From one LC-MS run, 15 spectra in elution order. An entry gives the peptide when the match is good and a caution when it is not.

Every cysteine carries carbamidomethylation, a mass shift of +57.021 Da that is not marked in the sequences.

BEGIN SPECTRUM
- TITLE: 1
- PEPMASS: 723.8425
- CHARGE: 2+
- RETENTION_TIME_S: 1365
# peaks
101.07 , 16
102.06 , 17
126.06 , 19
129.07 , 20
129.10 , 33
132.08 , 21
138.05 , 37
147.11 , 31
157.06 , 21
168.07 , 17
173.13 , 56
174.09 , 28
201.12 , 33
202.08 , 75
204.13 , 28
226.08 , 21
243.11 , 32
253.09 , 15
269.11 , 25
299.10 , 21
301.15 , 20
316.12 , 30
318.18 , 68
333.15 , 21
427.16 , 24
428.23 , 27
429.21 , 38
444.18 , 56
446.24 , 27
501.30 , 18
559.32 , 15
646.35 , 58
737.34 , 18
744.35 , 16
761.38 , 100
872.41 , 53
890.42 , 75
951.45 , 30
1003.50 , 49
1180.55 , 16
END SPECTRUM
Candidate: NSNQLEN[+0.9840]SIQNGK (prob. 99%)
Precursor mass error: -2.9 ppm
Share of listed intensity explained: 77%
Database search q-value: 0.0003
Annotation:
* 147.11 = y1
* 204.13 = y2
* 318.18 = y3
* 446.24 = y4
* 559.32 = y5
* 646.35 = y6
* 761.38 = y7
* 890.42 = y8
* 1003.50 = y9
* 202.08 = b2
* 316.12 = b3
* 444.18 = b4
* 129.10 = y1-H2O
* 301.15 = y3-NH3
* 428.23 = y4-H2O
* 429.21 = y4-NH3
* 744.35 = y7-NH3
* 872.41 = y8-H2O
* 299.10 = b3-NH3
* 427.16 = b4-NH3
* 174.09 = a2
* 173.13 = internal-SI-CO
* 201.12 = internal-SI
* 243.11 = internal-NQ
* 101.07 = imm(Q)
* 102.06 = imm(E)

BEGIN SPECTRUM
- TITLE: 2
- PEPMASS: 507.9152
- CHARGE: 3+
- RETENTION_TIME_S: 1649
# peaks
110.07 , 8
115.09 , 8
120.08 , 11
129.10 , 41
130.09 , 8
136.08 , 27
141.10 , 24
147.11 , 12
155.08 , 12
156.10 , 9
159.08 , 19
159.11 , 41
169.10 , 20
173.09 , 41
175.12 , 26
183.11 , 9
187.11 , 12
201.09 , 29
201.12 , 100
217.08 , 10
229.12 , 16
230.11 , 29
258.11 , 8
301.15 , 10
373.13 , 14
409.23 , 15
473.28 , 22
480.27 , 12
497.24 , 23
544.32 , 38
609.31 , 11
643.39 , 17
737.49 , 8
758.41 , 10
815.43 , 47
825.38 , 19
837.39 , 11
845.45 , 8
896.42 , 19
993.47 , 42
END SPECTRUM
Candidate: DISAAAPASEEAPHR (prob. 99%)
Precursor mass error: +1.2 ppm
Share of listed intensity explained: 39%
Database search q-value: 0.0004
Annotation:
* 175.12 = y1
* 409.23 = y3
* 480.27 = y4
* 609.31 = y5
* 825.38 = y7
* 896.42 = y8
* 993.47 = y9
* 497.24 = y9²⁺
* 229.12 = b2
* 201.12 = a2
* 230.11 = internal-SAA
* 301.15 = internal-SAAA
* 110.07 = imm(H)

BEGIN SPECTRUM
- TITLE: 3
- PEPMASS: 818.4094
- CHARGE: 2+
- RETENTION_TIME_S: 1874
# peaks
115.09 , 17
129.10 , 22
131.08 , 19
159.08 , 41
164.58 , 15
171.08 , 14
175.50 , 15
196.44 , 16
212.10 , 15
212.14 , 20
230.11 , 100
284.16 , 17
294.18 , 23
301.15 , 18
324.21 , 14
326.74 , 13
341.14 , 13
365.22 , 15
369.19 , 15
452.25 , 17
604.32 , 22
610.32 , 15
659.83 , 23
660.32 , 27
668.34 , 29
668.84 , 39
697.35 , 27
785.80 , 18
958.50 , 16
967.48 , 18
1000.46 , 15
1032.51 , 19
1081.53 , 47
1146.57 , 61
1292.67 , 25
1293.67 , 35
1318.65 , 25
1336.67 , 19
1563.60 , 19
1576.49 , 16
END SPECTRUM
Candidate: SAAAPRN[+0.9840]GNVSSASAFK (prob. 90%)
Precursor mass error: +1.8 ppm
Share of listed intensity explained: 48%
Annotation:
* 294.18 = y2
* 365.22 = y3
* 452.25 = y4
* 610.32 = y6
* 697.35 = y7
* 967.48 = y10
* 668.34 = y13²⁺
* 159.08 = b2
* 230.11 = b3
* 301.15 = b4
* 129.10 = y1-H2O
* 1318.65 = y13-NH3
* 659.83 = y13-NH3²⁺
* 212.10 = b3-H2O
* 131.08 = a2
* 369.19 = internal-PRN[+0.9840]
* 668.84 = y13²⁺ 13C

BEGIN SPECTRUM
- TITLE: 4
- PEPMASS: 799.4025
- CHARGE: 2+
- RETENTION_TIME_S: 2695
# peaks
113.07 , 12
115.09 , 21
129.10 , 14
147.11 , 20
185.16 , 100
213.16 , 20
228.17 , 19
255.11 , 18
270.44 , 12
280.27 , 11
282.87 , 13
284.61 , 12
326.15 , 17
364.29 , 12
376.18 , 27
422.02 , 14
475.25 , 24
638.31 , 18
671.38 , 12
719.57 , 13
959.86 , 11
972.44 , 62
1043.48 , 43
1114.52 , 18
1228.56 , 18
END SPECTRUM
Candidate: VLRN[+0.9840]AAGNYYVNDK (prob. 85%)
Precursor mass error: +0.5 ppm
Share of listed intensity explained: 62%
Annotation:
* 147.11 = y1
* 376.18 = y3
* 475.25 = y4
* 638.31 = y5
* 972.44 = y8
* 1043.48 = y9
* 1114.52 = y10
* 213.16 = b2
* 129.10 = y1-H2O
* 185.16 = a2

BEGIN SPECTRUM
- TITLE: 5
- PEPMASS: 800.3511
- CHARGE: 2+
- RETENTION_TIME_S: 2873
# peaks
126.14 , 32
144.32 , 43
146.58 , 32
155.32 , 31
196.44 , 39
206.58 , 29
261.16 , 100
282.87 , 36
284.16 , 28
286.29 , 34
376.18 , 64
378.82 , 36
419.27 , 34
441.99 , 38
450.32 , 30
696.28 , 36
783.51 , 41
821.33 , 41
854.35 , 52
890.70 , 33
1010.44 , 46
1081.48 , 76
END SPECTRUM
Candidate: GSTCIAGVYDEAN[+0.9840]NK (prob. 85%)
Precursor mass error: -0.4 ppm
Share of listed intensity explained: 36%
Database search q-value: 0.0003
Annotation:
* 261.16 = y2
* 376.18 = y3
* 854.35 = y7
* 1010.44 = y9
* 1081.48 = y10

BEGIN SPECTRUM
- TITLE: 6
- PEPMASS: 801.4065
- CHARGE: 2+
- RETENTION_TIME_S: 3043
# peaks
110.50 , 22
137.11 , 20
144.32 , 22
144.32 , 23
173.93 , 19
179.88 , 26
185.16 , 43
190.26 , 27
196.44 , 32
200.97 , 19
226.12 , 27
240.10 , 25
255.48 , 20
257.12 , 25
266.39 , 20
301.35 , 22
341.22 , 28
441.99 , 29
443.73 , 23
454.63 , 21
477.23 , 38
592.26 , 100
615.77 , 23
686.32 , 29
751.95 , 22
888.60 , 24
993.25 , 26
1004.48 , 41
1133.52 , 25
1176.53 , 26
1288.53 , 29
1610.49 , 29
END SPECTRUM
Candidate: VLQQEVEAIN[+0.9840]GSADK (prob. 80%)
Annotation:
* 477.23 = y5
* 592.26 = y6
* 1004.48 = y10
* 1133.52 = y11
* 341.22 = b3
* 686.32 = y13-H2O²⁺
* 185.16 = a2

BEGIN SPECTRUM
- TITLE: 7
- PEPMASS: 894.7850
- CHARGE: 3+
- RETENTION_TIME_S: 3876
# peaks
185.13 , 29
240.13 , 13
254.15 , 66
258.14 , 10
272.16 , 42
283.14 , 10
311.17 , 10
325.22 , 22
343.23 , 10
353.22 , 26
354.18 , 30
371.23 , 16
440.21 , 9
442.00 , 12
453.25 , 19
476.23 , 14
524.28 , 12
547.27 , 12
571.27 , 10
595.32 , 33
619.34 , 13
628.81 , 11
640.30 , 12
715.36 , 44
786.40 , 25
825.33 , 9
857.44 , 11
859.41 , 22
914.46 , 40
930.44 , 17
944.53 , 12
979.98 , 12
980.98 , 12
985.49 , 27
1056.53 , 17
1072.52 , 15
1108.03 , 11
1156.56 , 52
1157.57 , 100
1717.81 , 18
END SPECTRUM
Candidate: unassigned

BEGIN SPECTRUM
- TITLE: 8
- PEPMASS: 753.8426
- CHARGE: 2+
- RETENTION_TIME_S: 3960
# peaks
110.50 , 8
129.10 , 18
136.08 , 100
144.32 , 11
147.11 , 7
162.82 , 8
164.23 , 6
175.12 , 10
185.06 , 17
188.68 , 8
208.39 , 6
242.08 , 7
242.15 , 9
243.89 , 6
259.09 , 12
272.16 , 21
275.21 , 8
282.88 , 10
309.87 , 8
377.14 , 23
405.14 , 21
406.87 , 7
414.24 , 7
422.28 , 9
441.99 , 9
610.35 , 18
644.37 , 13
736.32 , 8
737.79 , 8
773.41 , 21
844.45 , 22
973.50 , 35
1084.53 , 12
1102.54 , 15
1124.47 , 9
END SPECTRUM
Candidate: SN[-17.0265]GYEEAYSTFKK (prob. 75%)
Annotation:
* 147.11 = y1
* 275.21 = y2
* 422.28 = y3
* 610.35 = y5
* 773.41 = y6
* 844.45 = y7
* 973.50 = y8
* 1102.54 = y9
* 185.06 = b2
* 242.08 = b3
* 405.14 = b4
* 129.10 = y1-H2O
* 1084.53 = y9-H2O
* 377.14 = a4
* 259.09 = internal-EE
* 136.08 = imm(Y)

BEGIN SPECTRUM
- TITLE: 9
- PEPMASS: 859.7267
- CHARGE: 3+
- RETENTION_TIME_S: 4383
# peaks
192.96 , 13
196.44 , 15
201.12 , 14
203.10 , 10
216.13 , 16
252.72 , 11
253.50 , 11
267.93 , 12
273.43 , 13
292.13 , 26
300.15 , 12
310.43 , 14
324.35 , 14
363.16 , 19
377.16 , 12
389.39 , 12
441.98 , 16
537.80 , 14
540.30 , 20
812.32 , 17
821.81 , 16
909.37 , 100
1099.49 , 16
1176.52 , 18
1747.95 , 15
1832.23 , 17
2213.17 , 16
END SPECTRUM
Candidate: TVPITEVEGDEETPAVPSSESSCR picked at isotope +1 (prob. 60%)
Annotation:
* 812.32 = y7
* 909.37 = y8
* 1176.52 = y11
* 201.12 = b2
* 540.30 = internal-PITEV

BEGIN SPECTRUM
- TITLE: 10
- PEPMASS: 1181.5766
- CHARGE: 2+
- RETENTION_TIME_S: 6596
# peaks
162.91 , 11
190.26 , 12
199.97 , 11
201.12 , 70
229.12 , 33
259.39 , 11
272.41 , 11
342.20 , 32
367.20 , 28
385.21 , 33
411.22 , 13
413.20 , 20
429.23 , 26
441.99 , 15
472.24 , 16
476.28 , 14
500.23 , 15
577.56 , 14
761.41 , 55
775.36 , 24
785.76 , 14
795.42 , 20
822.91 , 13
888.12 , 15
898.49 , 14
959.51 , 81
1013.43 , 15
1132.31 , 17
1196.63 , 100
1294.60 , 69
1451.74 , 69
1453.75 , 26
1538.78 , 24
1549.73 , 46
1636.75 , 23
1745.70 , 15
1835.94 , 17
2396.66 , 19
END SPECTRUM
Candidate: DIISPSLSPSAPAS[+79.9663]PTPTSTLSR (prob. 90%)
Precursor mass error: -3.3 ppm
Share of listed intensity explained: 71%
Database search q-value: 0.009
Annotation:
* 476.28 = y4
* 761.41 = y7
* 959.51 = y9
* 1294.60 = y12
* 1549.73 = y15
* 775.36 = y15²⁺
* 1636.75 = y16
* 229.12 = b2
* 342.20 = b3
* 429.23 = b4
* 1196.63 = y12-H3PO4
* 1451.74 = y15-H3PO4
* 1538.78 = y16-H3PO4
* 1835.94 = y19-H3PO4
* 411.22 = b4-H2O
* 795.42 = b8-H2O
* 201.12 = a2
* 385.21 = internal-ISPS

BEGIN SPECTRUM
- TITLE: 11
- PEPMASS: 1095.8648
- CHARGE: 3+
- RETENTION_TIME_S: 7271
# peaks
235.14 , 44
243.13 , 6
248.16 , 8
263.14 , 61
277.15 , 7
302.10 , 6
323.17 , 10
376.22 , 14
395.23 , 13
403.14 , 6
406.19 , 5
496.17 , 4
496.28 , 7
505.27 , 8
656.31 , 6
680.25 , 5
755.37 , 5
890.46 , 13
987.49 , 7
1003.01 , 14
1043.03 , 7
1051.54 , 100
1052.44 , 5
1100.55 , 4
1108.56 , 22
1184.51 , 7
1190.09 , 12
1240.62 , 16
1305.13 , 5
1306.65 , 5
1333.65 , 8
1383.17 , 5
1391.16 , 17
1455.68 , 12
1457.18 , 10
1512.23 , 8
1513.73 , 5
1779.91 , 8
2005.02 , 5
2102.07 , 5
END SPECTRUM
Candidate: VYLEN[+0.9840]GETYNPPQPTVRPLMTEVCTFTK (prob. 99%)
Precursor mass error: -0.2 ppm
Share of listed intensity explained: 91%
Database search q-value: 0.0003
Annotation:
* 248.16 = y2
* 395.23 = y3
* 496.28 = y4
* 656.31 = y5
* 755.37 = y6
* 1779.91 = y15
* 890.46 = y15²⁺
* 2005.02 = y17
* 1003.01 = y17²⁺
* 2102.07 = y18
* 1051.54 = y18²⁺
* 1108.56 = y19²⁺
* 1190.09 = y20²⁺
* 1240.62 = y21²⁺
* 1305.13 = y22²⁺
* 1333.65 = y23²⁺
* 1391.16 = y24²⁺
* 1455.68 = y25²⁺
* 1512.23 = y26²⁺
* 263.14 = b2
* 376.22 = b3
* 505.27 = b4
* 1184.51 = b10
* 1043.03 = y18-NH3²⁺
* 1306.65 = b23-H2O²⁺
* 235.14 = a2
* 243.13 = internal-LE
* 277.15 = internal-YL
* 302.10 = internal-EN[+0.9840]G
* 323.17 = internal-PPQ
* 403.14 = internal-N[+0.9840]GET
* 406.19 = internal-YLE

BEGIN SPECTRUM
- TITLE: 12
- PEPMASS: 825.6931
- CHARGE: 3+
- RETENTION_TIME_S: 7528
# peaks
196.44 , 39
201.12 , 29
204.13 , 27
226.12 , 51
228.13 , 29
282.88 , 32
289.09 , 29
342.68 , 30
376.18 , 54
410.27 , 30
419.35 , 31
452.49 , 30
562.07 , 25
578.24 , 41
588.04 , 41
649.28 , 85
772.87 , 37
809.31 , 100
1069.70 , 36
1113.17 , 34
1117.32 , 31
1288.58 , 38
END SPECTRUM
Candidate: LNPQPYFADCVFDVCASN[+0.9840]GDGK (prob. 90%)
Precursor mass error: +2.3 ppm
Share of listed intensity explained: 44%
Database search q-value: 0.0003
Annotation:
* 204.13 = y2
* 376.18 = y4
* 578.24 = y6
* 649.28 = y7
* 809.31 = y8
* 228.13 = b2
* 226.12 = internal-PQ

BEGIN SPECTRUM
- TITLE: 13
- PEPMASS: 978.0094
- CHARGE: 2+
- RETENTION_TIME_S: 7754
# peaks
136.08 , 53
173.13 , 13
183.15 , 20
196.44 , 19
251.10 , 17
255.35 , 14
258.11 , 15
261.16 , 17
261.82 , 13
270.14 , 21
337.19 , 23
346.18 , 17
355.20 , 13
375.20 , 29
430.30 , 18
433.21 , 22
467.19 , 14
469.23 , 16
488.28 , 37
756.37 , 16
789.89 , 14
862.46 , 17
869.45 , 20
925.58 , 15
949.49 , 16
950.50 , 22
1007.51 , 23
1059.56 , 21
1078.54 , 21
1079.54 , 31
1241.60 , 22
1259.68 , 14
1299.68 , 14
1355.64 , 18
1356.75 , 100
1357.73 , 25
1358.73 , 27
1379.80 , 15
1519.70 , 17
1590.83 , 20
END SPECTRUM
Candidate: YSLSFPSIGQCIIINNK picked at isotope +1 (prob. 99%)
Share of listed intensity explained: 29%
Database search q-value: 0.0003
Annotation:
* 261.16 = y2
* 375.20 = y3
* 488.28 = y4
* 1059.56 = y9
* 1259.68 = y11
* 1590.83 = y14
* 251.10 = b2
* 346.18 = b3-H2O
* 433.21 = b4-H2O
* 355.20 = internal-PSIG
* 136.08 = imm(Y)

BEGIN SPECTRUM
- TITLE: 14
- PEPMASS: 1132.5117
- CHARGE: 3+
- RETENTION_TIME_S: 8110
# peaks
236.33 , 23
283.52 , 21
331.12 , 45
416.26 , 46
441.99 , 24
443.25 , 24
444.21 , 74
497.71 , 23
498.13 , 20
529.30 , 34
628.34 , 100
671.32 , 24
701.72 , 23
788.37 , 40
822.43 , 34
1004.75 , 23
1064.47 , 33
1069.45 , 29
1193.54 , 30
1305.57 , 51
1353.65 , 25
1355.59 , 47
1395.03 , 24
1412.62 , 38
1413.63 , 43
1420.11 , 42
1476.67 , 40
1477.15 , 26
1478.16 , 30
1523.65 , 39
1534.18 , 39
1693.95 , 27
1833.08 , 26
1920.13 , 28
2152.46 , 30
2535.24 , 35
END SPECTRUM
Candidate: LSQDLETTEQLCSSLQQGYQEFCPDIQR, carrying a sodium ion in place of a proton (+21.982 Da) at an undetermined site (prob. 40%)
Annotation:
* 416.26 = y3
* 628.34 = y5
* 788.37 = y6
* 1064.47 = y8
* 1355.59 = y10
* 1412.62 = y11
* 1420.11 = y23²⁺
* 1476.67 = y24²⁺
* 1534.18 = y25²⁺
* 444.21 = b4
* 1523.65 = y12-NH3
* 331.12 = internal-SQD
* 1413.63 = y11 13C

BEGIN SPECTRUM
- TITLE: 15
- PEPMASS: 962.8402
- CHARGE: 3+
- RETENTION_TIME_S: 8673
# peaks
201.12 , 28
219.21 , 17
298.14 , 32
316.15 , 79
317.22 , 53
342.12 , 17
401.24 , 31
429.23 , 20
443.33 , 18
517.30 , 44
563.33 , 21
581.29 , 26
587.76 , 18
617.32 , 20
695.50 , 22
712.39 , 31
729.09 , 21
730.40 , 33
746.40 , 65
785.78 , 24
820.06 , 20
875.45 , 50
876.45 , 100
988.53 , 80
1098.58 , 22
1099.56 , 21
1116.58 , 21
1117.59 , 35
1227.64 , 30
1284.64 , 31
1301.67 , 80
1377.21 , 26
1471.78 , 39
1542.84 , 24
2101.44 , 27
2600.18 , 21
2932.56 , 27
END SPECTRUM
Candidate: LSDISTLLRSQ[+0.9840]AEGLGQQLETQAEGIK (prob. 60%) / LSDISTLLRSQAEGLGQQLETQAEGIK picked at isotope +1 (prob. 30%)
The extra dalton could be deamidation or an isotope peak.
Annotation (first sequence):
* 317.22 = y3
* 517.30 = y5
* 746.40 = y7
* 875.45 = y8
* 988.53 = y9
* 1116.58 = y10
* 1301.67 = y12
* 1471.78 = y14
* 201.12 = b2
* 316.15 = b3
* 429.23 = b4
* 617.32 = b6
* 730.40 = b7
* 1098.58 = y10-H2O
* 1099.56 = y10-NH3
* 1284.64 = y12-NH3
* 298.14 = b3-H2O
* 712.39 = b7-H2O
* 401.24 = a4

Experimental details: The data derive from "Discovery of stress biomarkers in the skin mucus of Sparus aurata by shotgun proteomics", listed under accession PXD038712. Biological source: Sparus aurata. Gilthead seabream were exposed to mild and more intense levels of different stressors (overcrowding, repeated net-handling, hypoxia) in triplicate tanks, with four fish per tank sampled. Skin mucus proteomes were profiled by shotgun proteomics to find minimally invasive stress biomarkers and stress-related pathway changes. The sample: material: skin mucus; treatment: hypoxia. Enzyme: trypsin. The data come from Q Exactive.